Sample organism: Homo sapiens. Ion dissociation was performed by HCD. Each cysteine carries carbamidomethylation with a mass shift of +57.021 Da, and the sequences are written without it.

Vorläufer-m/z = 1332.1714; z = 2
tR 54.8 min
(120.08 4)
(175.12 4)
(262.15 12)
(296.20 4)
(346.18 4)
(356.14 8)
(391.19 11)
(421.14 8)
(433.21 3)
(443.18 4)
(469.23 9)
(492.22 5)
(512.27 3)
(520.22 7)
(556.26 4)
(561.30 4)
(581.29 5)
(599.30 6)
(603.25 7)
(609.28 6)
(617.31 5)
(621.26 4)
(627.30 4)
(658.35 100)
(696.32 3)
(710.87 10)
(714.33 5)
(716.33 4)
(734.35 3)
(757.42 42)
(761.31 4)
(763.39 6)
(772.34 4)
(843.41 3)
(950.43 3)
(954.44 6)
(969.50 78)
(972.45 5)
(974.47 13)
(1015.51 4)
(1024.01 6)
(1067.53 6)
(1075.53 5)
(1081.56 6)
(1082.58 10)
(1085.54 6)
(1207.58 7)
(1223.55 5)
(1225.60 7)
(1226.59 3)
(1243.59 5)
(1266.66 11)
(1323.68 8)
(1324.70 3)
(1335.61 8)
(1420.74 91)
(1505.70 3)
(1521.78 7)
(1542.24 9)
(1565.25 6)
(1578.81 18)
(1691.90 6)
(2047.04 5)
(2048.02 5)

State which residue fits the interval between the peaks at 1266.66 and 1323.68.
The separation is 57.02, consistent with glycine (G) at residue mass 57.02.

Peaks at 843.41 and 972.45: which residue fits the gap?
The peaks are 129.04 apart, matching glutamate (E) with residue mass 129.04.

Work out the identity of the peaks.
175.12 (y1) | 262.15 (y2) | 391.19 (y3) | 561.30 (y5) | 658.35 (y6) | 757.42 (y7) | 969.50 (y9) | 1082.58 (y10) | 1266.66 (y12) | 1323.68 (y13) | 1420.74 (y14) | 710.87 (y14++) | 1521.78 (y15) | 1578.81 (y16) | 1691.90 (y17) | 2047.04 (y20) | 1024.01 (y20++) | 1067.53 (y21++) | 617.31 (b6) | 843.41 (b8) | 972.45 (b9) | 1085.54 (b10) | 1243.59 (b12) | 1015.51 (y20-NH3++) | 296.20 (b3-H2O) | 512.27 (b5-H2O) | 599.30 (b6-H2O) | 954.44 (b9-H2O) | 1225.60 (b12-H2O) | 356.14 (internal PEE) | 443.18 (internal ESPE) | 469.23 (internal PEEL) | 627.30 (internal PEELGT)

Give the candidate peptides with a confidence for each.
VTISESPEELGTPGPSLPDVPGIESR (0.99)

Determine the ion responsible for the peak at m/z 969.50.
m/z 969.50 represents y9, namely the last 9 residues (PDVPGIESR), charge 1+.

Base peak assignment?
m/z 658.35, ion y6, the last 6 residues (PGIESR), charge 1+.

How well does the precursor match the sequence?
We calculate m/z 1332.1742, so the error is -2.1 ppm.

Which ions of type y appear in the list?
y1, y2, y3, y5, y6, y7, y9, y10, y12, y13, y14, y15, y16, y17, y20 and y21.